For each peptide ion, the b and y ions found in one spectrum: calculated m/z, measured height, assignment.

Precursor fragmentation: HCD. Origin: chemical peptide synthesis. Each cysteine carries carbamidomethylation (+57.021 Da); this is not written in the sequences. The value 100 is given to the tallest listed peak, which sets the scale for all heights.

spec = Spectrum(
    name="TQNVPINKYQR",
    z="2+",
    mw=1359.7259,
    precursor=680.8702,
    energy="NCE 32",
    mz=np.array([175.119, 230.114, 303.178, 344.156, 443.225, 459.761, 466.241, 509.296, 566.317, 594.336, 708.379, 767.405, 821.463, 918.516, 1017.584, 1131.627]),
    i=np.array([9, 43, 2, 35, 8, 8, 3, 2, 2, 3, 5, 1, 3, 100, 8, 20]),
    ion=["y1", "b2", "y2", "b3", "b4", "y7^2", "y3", "y8^2", "y9^2", "y4", "y5", "b7", "y6", "y7", "y8", "y9"]
)

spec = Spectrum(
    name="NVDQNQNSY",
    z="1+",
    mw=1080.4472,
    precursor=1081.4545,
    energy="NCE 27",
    mz=np.array([182.081, 214.119, 329.146, 383.156, 457.204, 511.215, 571.247, 625.258, 699.306, 753.316, 813.349, 868.343, 900.381, 967.412]),
    i=np.array([2, 38, 19, 11, 38, 22, 69, 43, 100, 12, 34, 18, 43, 3]),
    ion=["y1", "b2", "b3", "y3", "b4", "y4", "b5", "y5", "b6", "y6", "b7", "y7", "b8", "y8"]
)

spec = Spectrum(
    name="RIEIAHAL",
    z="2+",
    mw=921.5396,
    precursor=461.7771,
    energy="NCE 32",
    mz=np.array([132.102, 203.139, 340.198, 360.711, 396.230, 399.235, 512.319, 583.356, 720.415]),
    i=np.array([5, 7, 5, 57, 12, 6, 9, 100, 10]),
    ion=["y1", "y2", "y3", "b6^2", "b7^2", "b3", "b4", "b5", "b6"]
)